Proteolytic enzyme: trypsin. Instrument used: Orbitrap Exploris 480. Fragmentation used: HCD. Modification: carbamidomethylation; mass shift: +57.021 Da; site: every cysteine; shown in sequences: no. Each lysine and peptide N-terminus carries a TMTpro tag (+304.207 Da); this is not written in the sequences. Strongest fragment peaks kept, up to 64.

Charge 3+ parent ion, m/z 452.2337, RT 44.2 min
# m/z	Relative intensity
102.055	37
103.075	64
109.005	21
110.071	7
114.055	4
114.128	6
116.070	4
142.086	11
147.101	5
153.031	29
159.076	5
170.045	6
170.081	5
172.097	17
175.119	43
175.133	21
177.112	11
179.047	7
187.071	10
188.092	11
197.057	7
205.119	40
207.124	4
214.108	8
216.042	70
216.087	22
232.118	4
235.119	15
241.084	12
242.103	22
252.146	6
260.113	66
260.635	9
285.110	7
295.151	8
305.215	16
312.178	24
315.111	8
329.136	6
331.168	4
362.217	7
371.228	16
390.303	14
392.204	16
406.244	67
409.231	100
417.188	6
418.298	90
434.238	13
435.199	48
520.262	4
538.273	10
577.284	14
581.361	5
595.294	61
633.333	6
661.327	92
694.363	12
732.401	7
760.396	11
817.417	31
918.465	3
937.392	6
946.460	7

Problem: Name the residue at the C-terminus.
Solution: That is arginine (R).

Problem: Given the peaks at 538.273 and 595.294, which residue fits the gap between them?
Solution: A difference of 57.021 is observed; it matches glycine (G), residue mass 57.021.

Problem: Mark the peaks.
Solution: 175.12 = y1, 312.18 = y2, 409.23 = y3, 205.12 = y3^2, 538.27 = y4, 595.29 = y5, 694.36 = y6, 937.39 = y7, 418.30 = b1, 661.33 = b2, 760.40 = b3, 817.42 = b4, 946.46 = b5, 295.15 = y2-17, 392.20 = y3-17, 520.26 = y4-18, 260.64 = y4-18^2, 577.28 = y5-18, 390.30 = a1, 633.33 = a2, 732.40 = a3, 918.47 = a5, 159.08 = int(GE-28), 187.07 = int(GE), 207.12 = int(PH-28), 235.12 = int(PH), 102.06 = imm. E, 110.07 = imm. H, 216.04 = imm. Y(ph), 305.22 = intact tag

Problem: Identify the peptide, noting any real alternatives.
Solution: LY[Phospho]VGEPHR
ID confidence: secure, 99%

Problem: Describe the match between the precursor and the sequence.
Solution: m/z (calc) = 452.2328; error = +1.9 ppm.

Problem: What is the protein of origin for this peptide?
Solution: Uncharacterized protein C6orf132 (C6orf132, Q5T0Z8), residues 1066 to 1073.

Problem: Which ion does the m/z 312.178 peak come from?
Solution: Identity of m/z 312.178: y2 - the last 2 residues (HR), charge 1+.